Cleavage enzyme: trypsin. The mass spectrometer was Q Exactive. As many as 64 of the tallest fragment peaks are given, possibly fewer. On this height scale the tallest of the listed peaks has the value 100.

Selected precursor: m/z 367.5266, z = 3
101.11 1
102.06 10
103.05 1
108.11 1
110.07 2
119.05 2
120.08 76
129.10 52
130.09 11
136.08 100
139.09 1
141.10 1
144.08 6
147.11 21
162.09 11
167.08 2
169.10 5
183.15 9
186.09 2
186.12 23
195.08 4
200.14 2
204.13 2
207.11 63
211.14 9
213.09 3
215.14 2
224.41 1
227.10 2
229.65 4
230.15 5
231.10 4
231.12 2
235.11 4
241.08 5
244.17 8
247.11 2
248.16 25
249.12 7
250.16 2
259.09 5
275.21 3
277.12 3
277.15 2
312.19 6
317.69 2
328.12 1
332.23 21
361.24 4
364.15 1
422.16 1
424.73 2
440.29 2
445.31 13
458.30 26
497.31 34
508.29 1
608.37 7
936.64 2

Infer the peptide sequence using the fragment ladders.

Converting the precursor at m/z 367.5266 (3+) to neutral mass gives 1099.558 Da.

y ions: C-terminus first, starting mass water plus a proton (19.018):
y1 147.11: +128.09 = K
y2 275.21: +128.10 = K
y3 332.23: +57.02 = G
y4 445.31: +113.08 = L/I
y5 608.37: +163.06 = Y
How far from the last y ion to MH+? 492.20 = an unread stretch

b-ion ladder, read starting at the N-terminus, from a single proton (1.007):
b2 235.11: +234.10 = perhaps A + Y, or F + S, or H + P (order unknown)
b3 364.15: +129.04 = E

b 364.15 plus y 608.37 differs from the neutral mass plus two protons by 129.05 = E

These steps get as far as <234.10>EEYLGKK, leaving the gaps open. Read L as L or I.

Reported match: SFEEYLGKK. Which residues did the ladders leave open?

SF weighs 234.100, for the gap of 234.10.
The peptide's calculated mass is 1099.555 Da.

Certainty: 99%
Fragment ions: immonium K 101.11 | immonium E 102.06 | immonium F 120.08 | y1-18 129.10 | y1-17 130.09 | immonium Y 136.08 | y1 147.11 | internal GK 186.12 | a2 207.11 | internal EE-28 231.10 | b2 235.11 | internal EE-18 241.08 | internal FE-28 249.12 | internal EE 259.09 | y2 275.21 | internal FE 277.12 | y3 332.23 | b3 364.15 | internal EEY 422.16 | y7-18^2 424.73 | y4 445.31 | y5 608.37